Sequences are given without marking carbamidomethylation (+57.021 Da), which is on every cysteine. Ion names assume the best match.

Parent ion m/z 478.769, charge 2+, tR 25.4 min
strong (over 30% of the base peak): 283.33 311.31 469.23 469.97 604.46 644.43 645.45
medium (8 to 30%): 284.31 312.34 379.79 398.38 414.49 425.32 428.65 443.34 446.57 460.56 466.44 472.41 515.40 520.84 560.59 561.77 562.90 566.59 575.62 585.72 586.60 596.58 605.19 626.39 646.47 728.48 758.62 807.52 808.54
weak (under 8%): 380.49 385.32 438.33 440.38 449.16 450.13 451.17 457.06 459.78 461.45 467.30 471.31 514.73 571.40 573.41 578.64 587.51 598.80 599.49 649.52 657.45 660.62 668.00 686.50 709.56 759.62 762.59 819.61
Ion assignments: 762.59 y6, 819.61 y7, 471.31 b4, 469.97 precursor-18^2+
ID: HGLYLPTR
Certainty: very weak, 30%
Close rivals: QALFALCK(+6.02) (very weak, 10%)
The fragments do not clearly separate these candidates.
Observed mass: 955.523 Da

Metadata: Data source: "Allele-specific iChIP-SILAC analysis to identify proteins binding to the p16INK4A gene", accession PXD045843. This sample is of Homo sapiens origin. SILAC heavy/light cells mixed, anti-FLAG iChIP, short SDS-PAGE cut into 6 gel pieces, in-gel trypsin digestion; nano-LC C18 reversed phase on LTQ Orbitrap Velos. The digestion used trypsin. How were the spectra acquired? On LTQ Orbitrap Velos, using CID. Expect fragment mass errors of up to 0.5 m/z.